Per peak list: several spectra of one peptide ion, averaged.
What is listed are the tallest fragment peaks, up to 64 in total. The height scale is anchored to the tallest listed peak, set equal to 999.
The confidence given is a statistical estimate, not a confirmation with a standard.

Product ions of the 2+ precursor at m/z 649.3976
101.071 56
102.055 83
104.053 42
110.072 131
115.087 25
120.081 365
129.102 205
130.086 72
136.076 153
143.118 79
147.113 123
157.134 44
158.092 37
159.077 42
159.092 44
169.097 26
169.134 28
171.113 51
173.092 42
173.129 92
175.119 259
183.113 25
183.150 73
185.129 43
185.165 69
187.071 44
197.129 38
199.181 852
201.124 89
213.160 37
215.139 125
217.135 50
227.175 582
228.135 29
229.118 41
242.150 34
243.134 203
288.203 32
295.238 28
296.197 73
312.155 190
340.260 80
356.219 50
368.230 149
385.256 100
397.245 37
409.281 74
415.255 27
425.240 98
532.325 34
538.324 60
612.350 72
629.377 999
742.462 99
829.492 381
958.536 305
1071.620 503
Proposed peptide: LILESIPFPLR, probability 0.99
Backbone bonds with an ion: 9 of 10
Source protein: Signal transduction histidine-protein kinase BarA (barA, P0AEC5)
Location: 359-369
Explained peaks:
101.071 56 ?
102.055 83 E immonium
104.053 42 ?
110.072 131 ?
115.087 25 ?
120.081 365 F immonium
129.102 205 ?
130.086 72 ?
136.076 153 ?
143.118 79 ?
147.113 123 ?
157.134 44 ?
158.092 37 y1-NH3
159.077 42 ?
159.092 44 ?
169.097 26 ?
169.134 28 ?
171.113 51 ?
173.092 42 ?
173.129 92 internal SI-CO
175.119 259 y1
183.113 25 internal SI-H2O
183.150 73 ?
185.129 43 ?
185.165 69 ?
187.071 44 ?
197.129 38 ?
199.181 852 a2
201.124 89 internal SI
213.160 37 ?
215.139 125 internal LE-CO
217.135 50 ?
227.175 582 b2
228.135 29 ?
229.118 41 ?
242.150 34 ?
243.134 203 internal LE
288.203 32 y2
295.238 28 ?
296.197 73 ?
312.155 190 ?
340.260 80 b3
356.219 50 internal ILE
368.230 149 y3-NH3
385.256 100 y3
397.245 37 ?
409.281 74 ?
415.255 27 y7²⁺
425.240 98 ?
532.325 34 y4
538.324 60 b5-H2O
612.350 72 y5-NH3
629.377 999 y5
742.462 99 y6
829.492 381 y7
958.536 305 y8
1071.620 503 y9

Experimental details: Derived from Escherichia coli. MS2 fragmentation method: HCD.